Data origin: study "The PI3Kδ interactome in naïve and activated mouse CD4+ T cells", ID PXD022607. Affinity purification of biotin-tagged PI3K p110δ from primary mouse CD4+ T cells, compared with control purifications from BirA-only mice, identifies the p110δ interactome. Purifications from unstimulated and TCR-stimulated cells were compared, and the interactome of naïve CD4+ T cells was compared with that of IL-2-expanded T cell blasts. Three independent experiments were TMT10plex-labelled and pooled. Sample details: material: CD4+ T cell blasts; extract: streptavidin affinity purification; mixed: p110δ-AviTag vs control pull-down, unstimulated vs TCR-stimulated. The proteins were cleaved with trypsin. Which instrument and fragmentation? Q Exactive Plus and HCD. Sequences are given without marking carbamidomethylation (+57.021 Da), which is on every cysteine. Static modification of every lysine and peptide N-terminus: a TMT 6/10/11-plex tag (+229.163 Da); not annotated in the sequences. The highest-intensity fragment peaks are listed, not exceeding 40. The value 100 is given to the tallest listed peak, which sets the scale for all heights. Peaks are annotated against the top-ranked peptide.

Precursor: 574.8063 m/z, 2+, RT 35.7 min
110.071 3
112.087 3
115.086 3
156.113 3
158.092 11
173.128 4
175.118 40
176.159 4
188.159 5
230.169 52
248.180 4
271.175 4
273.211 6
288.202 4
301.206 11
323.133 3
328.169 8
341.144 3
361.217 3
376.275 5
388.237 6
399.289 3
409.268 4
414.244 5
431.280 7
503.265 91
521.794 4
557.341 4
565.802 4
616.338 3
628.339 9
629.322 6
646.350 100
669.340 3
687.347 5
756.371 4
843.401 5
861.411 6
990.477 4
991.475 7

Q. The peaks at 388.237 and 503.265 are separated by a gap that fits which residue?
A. That is a gap of 115.028, so it matches aspartate (D) (residue mass 115.027).

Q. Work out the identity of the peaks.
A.
  646.350 y6
  503.265 b3
  230.169 cleaved tag
  175.118 y1
  301.206 b1
  158.092 y1-NH3
  628.339 y6-H2O
  388.237 b2
  629.322 y6-NH3
  273.211 a1
  861.411 b7
  687.347 b5
  843.401 b7-H2O
  271.175 y2-NH3
  756.371 b6-H2O
  565.802 prec-H2O++
  288.202 y2
  112.087 imm. R-NH3
  669.340 b5-H2O

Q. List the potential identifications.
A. ASDPSSSLR [firm, 99%]

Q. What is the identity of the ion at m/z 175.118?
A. m/z 175.118 is assigned as y1, that is, the last residue (R), charge 1+.

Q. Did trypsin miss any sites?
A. No site was missed.

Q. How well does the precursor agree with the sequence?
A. m/z (calc) = 574.8091; error = -4.8 ppm.